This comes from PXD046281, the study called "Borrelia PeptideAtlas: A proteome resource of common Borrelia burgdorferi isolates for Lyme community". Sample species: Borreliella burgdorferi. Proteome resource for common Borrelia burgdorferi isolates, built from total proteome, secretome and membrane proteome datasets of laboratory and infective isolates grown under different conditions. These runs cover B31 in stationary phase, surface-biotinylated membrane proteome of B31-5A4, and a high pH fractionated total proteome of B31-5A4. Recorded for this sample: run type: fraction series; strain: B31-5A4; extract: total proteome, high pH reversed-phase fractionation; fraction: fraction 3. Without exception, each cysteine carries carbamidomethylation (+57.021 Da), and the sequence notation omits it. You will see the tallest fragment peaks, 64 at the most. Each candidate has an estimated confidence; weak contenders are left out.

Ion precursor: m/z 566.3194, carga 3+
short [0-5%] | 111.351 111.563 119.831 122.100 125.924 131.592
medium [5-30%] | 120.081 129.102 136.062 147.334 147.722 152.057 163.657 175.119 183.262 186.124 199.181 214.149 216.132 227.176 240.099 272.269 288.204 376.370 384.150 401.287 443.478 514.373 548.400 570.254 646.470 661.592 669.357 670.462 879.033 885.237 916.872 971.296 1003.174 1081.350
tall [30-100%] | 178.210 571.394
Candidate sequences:
- ILEQGQAGDNVGLLLR picked at isotope +1 (prob. 90%)
Molecular formula: C73H126N22O24; Theoretical neutral mass: 1694.9315 Da; Explained intensity: 40%; Bond coverage: 8 of 15
Assigned peaks: y1 = 175.119, a2 = 199.181, b2 = 227.176, y2 = 288.204, y3 = 401.287, y4 = 514.373, y5 = 571.394, b6 = 669.357, y6 = 670.462